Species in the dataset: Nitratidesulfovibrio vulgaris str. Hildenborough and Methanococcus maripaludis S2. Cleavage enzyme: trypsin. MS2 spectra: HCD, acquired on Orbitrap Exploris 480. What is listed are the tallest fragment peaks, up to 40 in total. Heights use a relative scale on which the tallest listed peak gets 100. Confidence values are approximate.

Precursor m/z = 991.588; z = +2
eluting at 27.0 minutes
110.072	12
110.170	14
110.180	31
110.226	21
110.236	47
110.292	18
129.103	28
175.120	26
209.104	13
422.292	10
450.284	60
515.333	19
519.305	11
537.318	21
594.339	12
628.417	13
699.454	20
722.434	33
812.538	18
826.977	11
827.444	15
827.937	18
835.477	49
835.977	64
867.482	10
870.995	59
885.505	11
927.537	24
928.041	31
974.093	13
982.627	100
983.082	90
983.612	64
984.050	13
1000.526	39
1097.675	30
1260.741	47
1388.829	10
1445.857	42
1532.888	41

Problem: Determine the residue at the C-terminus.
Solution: R, arginine.

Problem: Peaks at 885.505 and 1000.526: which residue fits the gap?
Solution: Gap of 115.021 observed, consistent with residue mass 115.027 for aspartate (D).

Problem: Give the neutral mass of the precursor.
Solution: The m/z less the proton mass (1.00728), all multiplied by 2, is 1981.161 Da.

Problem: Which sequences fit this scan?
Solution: KLAHSGKYDGIIALGAVIR
Estimated probability: 0.99

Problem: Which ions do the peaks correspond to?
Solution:
ion	m/z
precursor-NH3++	983.082
y16++ isotope	835.977
b4	450.284
y17++	870.995
y16++	835.477
y12	1260.741
y14	1445.857
y15	1532.888
b9	1000.526
b7	722.434
y18++ isotope	928.041
y11	1097.675
y1	175.120
y18++	927.537
b5	537.318
y7	699.454
y5	515.333
y8	812.538
y6	628.417
AH internal	209.104
imm. H	110.072
b6	594.339
b5-H2O	519.305
b8	885.505
a4	422.292
y13	1388.829
b8-H2O	867.482